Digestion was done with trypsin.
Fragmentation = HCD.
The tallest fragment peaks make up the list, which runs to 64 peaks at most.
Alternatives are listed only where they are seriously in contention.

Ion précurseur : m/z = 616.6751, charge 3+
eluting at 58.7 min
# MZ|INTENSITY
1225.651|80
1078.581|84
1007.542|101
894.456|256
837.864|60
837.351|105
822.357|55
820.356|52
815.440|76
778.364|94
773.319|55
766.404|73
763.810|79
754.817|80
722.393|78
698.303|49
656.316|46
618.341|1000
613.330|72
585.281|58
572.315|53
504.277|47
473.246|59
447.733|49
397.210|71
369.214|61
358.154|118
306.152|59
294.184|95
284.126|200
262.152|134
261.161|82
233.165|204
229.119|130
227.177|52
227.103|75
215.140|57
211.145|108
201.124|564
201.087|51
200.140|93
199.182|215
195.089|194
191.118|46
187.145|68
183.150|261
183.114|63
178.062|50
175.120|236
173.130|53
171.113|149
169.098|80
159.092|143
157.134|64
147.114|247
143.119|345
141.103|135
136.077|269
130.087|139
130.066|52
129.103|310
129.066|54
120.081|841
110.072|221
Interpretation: LIPADIFAIGAGHVNPSR (0.70); or LLPADIFAIGAGHVNPSR (0.30)
Annotation (first sequence): 175.12 (y1), 262.15 (y2), 473.25 (y4), 572.32 (y5), 766.40 (y7), 894.46 (y9), 447.73 (y9(2+)), 1007.54 (y10), 504.28 (y10(2+)), 1078.58 (y11), 1225.65 (y12), 613.33 (y12(2+)), 227.18 (b2), 199.18 (a2), 284.13 (int. PAD), 397.21 (int. IPAD), 110.07 (H immonium), 120.08 (F immonium)